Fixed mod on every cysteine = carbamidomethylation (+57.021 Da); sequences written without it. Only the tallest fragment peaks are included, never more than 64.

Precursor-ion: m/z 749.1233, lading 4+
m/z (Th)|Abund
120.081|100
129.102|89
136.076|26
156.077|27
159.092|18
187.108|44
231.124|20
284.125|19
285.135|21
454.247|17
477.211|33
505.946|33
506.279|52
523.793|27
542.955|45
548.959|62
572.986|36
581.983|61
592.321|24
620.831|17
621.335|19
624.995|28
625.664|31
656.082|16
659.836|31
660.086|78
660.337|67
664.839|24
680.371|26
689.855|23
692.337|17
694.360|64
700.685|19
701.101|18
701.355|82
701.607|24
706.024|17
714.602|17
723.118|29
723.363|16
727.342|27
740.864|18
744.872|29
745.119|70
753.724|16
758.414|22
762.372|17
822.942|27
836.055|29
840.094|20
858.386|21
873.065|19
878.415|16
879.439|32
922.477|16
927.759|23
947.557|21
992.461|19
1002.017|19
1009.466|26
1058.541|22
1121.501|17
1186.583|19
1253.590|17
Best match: SRRATTPLYHGFKEVEENWSKHFSS
Confidence in the match: 99%
Monoisotopic mass: 2992.4580 Da
Share of listed intensity explained: 44%
Backbone bonds with an ion: 12 of 24
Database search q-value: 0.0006
Observed mass: 2992.464 Da
Specificity: one end was not made by the enzyme
Residues whose order the peaks leave open: S1-Y9, S20-K21, H22-S25
Annotated peaks:
  120.081 imm F
  136.076 imm Y
  159.092 imm W
  454.247 b4-NH3
  477.211 y4
  505.946 b13+++
  506.279 b13+++ 13C
  523.793 b9++
  548.959 b14+++
  581.983 b15+++
  592.321 b10++
  620.831 b11++
  621.335 b11++ 13C
  624.995 b16+++
  692.337 y6
  694.360 b12++
  706.024 b18+++
  744.872 precursor-NH3++++
  745.119 precursor-NH3++++ 13C
  758.414 b13++
  822.942 b14++
  878.415 y7
  992.461 y8
  1058.541 b18++
  1121.501 y9
  1186.583 b20-NH3++
  1253.590 y21-NH3++

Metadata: Digestion: Asp-N. Mass spectrometer: Orbitrap Exploris 480. Fragmentation method: HCD.